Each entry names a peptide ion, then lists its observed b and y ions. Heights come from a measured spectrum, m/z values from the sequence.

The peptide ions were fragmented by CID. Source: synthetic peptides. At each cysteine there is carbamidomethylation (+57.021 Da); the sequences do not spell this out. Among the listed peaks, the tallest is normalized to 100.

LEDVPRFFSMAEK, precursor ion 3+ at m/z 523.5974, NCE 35
243.1339(10) b2
358.1609(2) b3
429.2294(2) b7^2
457.2293(2) b4
556.7815(12) y9^2
606.3157(8) y10^2
663.8292(100) y11^2
728.3505(21) y12^2

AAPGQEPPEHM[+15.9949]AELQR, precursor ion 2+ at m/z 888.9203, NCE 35
416.2616(1) y3
554.2569(4) b6
612.2955(12) y10^2
616.3413(2) y5
763.3767(2) y6
817.8832(100) y14^2
853.4017(3) y15^2
877.4050(1) b9
900.4356(2) y7
1014.4639(2) b10
1126.5310(2) y9
1223.5837(31) y10
1352.6263(3) y11
1361.5791(1) b13

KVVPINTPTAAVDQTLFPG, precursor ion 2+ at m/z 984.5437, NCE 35
320.1605(3) y3
327.2391(4) b3
537.3759(1) b5
596.3585(1) b12^2
651.4188(2) b6
653.8719(1) b13^2
752.4665(6) b7
768.4250(3) b15^2
824.9670(10) b16^2
849.5193(5) b8
876.4462(4) y8
898.5013(100) b17^2
947.0276(6) b18^2
947.4833(3) y9
950.5670(1) b9
1021.6041(2) b10
1092.6411(3) b11
1191.7096(6) b12
1216.6208(3) y12
1306.7366(3) b13
1434.7952(2) b14
1535.8428(2) b15
1641.8483(7) y16
1648.9269(11) b16
1795.9952(8) b17

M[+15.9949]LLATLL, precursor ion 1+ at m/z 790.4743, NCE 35
245.1860(2) y2
261.1267(2) b2
346.2336(4) y3
374.2108(20) b3
417.2708(2) y4
445.2479(11) b4
530.3548(4) y5
546.2956(26) b5
659.3796(100) b6

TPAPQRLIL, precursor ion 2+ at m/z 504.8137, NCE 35
199.1077(15) b2
245.1860(3) y2
270.1448(24) b3
326.1823(16) b6^2
370.2449(16) y6^2
382.7243(34) b7^2
405.7634(29) y7^2
439.2664(100) b8^2
454.2898(21) y8^2
514.3712(2) y4
642.4297(4) y5
651.3573(3) b6
739.4825(57) y6
764.4413(15) b7
810.5196(18) y7
877.5254(6) b8

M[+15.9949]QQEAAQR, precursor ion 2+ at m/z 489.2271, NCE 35
175.1190(50) y1
276.1013(36) b2
303.1775(36) y2
351.6801(7) y6^2
374.2146(79) y3
404.1598(57) b3
415.7094(43) y7^2
445.2518(100) y4
574.2944(93) y5
604.2396(21) b5
675.2767(29) b6
702.3529(86) y6
803.3352(36) b7
830.4115(21) y7

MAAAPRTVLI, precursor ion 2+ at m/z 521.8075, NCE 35
203.0849(17) b2
245.1860(17) y2
274.1220(30) b3
299.6601(3) b6^2
345.1591(37) b4
349.7316(2) y6^2
385.2502(3) y7^2
399.7182(9) b8^2
420.7687(22) y8^2
442.2119(11) b5
445.3021(1) y4
456.2602(72) b9^2
598.3130(2) b6
698.4559(100) y6
699.3607(30) b7
769.4930(18) y7
798.4291(32) b8
840.5302(50) y8
911.5673(30) y9

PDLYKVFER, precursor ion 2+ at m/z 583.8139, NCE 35
175.1190(9) y1
213.0870(39) b2
304.1616(6) y2
326.1711(42) b3
339.7003(9) y5^2
421.2320(8) y6^2
451.2299(53) y3
477.7740(100) y7^2
489.2344(27) b4
535.2875(47) y8^2
550.2984(88) y4
617.3293(11) b5
678.3933(94) y5
716.3978(14) b6
841.4567(63) y6
863.4662(3) b7
954.5407(28) y7
992.5088(13) b8
1069.5676(8) y8

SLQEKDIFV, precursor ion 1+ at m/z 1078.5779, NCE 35
329.1819(2) b3
458.2245(10) b4
586.3195(8) b5
621.3607(7) y5
701.3464(32) b6
750.4033(5) y6
814.4305(100) b7
878.4618(4) y7
961.4989(83) b8

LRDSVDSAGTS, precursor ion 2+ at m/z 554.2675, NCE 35
207.0975(5) y2
264.1190(3) y3
270.1924(2) b2
335.1561(2) y4
385.2194(1) b3
422.1881(8) y5
422.7116(3) b8^2
451.2223(4) b9^2
472.2514(3) b4
497.7254(3) y10^2
501.7462(100) b10^2
537.2151(56) y6
571.3198(14) b5
686.3468(18) b6
773.3788(13) b7
838.3425(3) y9
844.4159(26) b8
901.4374(16) b9
1002.4850(3) b10